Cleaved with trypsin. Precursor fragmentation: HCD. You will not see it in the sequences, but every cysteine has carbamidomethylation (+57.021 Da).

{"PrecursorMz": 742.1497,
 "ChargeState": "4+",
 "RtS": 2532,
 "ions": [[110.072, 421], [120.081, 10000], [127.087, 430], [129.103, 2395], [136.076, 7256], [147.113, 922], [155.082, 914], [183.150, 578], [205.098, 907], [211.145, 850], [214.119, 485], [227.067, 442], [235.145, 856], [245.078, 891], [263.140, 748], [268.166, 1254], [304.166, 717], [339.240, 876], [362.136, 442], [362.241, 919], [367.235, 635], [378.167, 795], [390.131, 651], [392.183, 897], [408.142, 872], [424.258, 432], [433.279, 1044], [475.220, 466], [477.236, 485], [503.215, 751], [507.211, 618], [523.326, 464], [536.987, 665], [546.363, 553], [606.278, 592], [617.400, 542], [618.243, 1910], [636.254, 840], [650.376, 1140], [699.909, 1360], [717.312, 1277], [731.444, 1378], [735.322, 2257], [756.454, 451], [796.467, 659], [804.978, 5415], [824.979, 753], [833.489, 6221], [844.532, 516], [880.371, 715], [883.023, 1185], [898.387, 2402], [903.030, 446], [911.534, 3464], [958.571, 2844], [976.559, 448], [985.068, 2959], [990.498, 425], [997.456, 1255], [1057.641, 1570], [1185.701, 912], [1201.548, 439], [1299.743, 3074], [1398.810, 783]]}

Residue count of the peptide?
Length: 27 residues.

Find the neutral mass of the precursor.
Neutral mass: 2964.570 Da; formula: (m/z − 1.00728) × 4.

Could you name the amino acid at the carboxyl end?
The residue is lysine (K).

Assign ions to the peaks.
120.081 [F immonium]; 127.087 [int. GP-CO]; 129.103 [y1-H2O]; 136.076 [Y immonium]; 147.113 [y1]; 155.082 [int. GP]; 183.150 [int. PL-CO]; 205.098 [int. FG]; 211.145 [int. PL]; 214.119 [int. VN]; 227.067 [b2-H2O]; 235.145 [int. VY-CO]; 245.078 [b2]; 263.140 [int. VY]; 268.166 [int. GPL]; 304.166 [int. VFG]; 362.241 [y3]; 367.235 [int. VGPL]; 378.167 [int. DVY]; 390.131 [b3-H2O]; 392.183 [int. DYL]; 408.142 [b3]; 424.258 [int. PLVN]; 433.279 [y4]; 477.236 [int. DVYV]; 503.215 [b4-H2O]; 507.211 [int. DYLD]; 536.987 [y15 3+]; 546.363 [y5]; 617.400 [y6]; 618.243 [b5-H2O]; 636.254 [b5]; 650.376 [y12 2+]; 699.909 [y13 2+]; 717.312 [b6-H2O]; 731.444 [y7]; 735.322 [b6]; 756.454 [y14 2+]; 796.467 [y15-NH3 2+]; 804.978 [y15 2+]; 824.979 [y16-NH3 2+]; 833.489 [y16 2+]; 844.532 [y8]; 880.371 [b7-H2O]; 883.023 [y17 2+]; 898.387 [b7]; 903.030 [y18-NH3 2+]; 911.534 [y18 2+]; 958.571 [y9]; 976.559 [y19-NH3 2+]; 985.068 [y19 2+]; 997.456 [b8]; 1057.641 [y10]; 1185.701 [y11]; 1201.548 [b10]; 1299.743 [y12]; 1398.810 [y13]

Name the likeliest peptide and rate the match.
#1 EDYLDVYVFGVGPLVNQVNINALASKK (confidence 99%)

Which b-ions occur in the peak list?
b2, b3, b5, b6, b7, b8 and b10.